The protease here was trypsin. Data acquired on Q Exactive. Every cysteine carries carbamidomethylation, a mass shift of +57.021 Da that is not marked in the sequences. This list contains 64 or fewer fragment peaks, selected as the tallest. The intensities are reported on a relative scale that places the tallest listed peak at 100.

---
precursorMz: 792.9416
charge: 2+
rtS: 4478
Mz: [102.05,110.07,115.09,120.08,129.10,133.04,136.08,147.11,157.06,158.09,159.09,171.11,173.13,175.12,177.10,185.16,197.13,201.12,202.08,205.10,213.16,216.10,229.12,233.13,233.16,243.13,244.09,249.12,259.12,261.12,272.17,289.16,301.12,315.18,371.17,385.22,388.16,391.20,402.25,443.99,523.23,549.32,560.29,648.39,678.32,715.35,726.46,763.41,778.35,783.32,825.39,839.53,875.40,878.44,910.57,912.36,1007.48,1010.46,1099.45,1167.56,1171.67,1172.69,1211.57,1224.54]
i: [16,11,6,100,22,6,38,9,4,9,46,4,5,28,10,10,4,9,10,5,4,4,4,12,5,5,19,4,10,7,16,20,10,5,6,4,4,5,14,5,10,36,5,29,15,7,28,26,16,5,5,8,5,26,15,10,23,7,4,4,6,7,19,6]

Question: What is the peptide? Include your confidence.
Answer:
1) NEGLNFAIPVELLR: near certain, 99%

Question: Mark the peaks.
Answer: 102.05 immonium E; 120.08 immonium F; 158.09 y1-NH3; 175.12 y1; 216.10 a2; 244.09 b2; 301.12 b3; 726.46 y6; 839.53 y7; 910.57 y8; 1167.56 b11-NH3; 1171.67 y10

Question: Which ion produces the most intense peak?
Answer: The ion observed at m/z 120.08 is immonium F. It represents the immonium ion of phenylalanine.

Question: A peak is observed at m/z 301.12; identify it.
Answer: The peak at m/z 301.12 is the ion b3, which here means the first 3 residues (NEG), charge 1+.